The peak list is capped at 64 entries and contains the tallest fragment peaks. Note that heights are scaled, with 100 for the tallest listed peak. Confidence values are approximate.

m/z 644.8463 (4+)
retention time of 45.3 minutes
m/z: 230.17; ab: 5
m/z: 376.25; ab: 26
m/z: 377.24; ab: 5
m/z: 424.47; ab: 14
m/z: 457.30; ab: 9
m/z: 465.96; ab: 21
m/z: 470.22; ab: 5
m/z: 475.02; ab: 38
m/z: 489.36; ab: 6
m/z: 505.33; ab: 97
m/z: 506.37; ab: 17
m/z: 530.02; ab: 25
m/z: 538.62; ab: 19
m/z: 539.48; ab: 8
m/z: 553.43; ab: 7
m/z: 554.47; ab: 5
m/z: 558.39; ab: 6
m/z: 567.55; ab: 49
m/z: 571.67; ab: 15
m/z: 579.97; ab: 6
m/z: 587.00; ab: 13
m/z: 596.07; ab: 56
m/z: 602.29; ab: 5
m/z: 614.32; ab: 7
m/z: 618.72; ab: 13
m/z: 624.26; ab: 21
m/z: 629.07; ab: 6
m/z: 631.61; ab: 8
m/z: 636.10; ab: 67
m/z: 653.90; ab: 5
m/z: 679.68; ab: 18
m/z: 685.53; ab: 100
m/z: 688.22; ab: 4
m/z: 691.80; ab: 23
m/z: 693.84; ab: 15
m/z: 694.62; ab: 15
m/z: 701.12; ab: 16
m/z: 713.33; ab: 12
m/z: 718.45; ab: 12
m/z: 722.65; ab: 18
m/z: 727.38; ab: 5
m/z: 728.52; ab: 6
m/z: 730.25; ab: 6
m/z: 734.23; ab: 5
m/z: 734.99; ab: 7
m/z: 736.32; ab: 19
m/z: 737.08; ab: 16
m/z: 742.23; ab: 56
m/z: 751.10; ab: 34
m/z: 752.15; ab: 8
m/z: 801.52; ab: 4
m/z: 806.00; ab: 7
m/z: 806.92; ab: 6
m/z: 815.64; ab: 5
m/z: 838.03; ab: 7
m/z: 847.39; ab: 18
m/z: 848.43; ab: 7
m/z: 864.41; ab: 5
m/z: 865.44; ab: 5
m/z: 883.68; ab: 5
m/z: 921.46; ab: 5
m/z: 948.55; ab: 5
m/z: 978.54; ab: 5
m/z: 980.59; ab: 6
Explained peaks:
m/z 376.25: y1
m/z 505.33: y2
m/z 553.43: y8^2
m/z 693.84: y11^2
m/z 722.65: y12^2
m/z 751.10: y13^2
m/z 718.45: b5
m/z 847.39: b6
m/z 948.55: b7
m/z 596.07: b10^2
m/z 701.12: b12^2
m/z 736.32: b13^2
m/z 587.00: b10-H2O^2
m/z 691.80: b12-H2O^2
m/z 475.02: b7^2 or a3
m/z 377.24: y1 13C
m/z 506.37: y2 13C
m/z 848.43: b6 13C
Assignment: [TMT6plex]-SVSSQETQGGPLAPMTGTIEK[TMT6plex]
Probability: 0.99
Mods: a TMT 6/10/11-plex tag on the N-terminus and a TMT 6/10/11-plex tag on K21 | Mass error: -0.3 ppm | Share of listed intensity explained: 40% | Bonds covered: 10 of 20 | Source protein: Methylcrotonoyl-CoA carboxylase subunit alpha, mitochondrial (MCCC1, Q96RQ3) | Protein positions: 639-659 | Organism: Homo sapiens | Specificity: one end was not made by the enzyme | Order not shown by the fragments: S1-Q5, P11-L12, P14-I19

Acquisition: The sample is from Homo sapiens. Sample details: material: cells (streptavidin-enriched proximity-labeled proteins); genotype: doxycycline-inducible AT1R-APEX overexpression; extract: biotin-streptavidin enrichment; method: TMT multiplexed labeling, Orbitrap. Enzymatic digestion was performed using trypsin. The experiment used CID for fragmentation. MS2 resolution: low (0.5 m/z tolerance).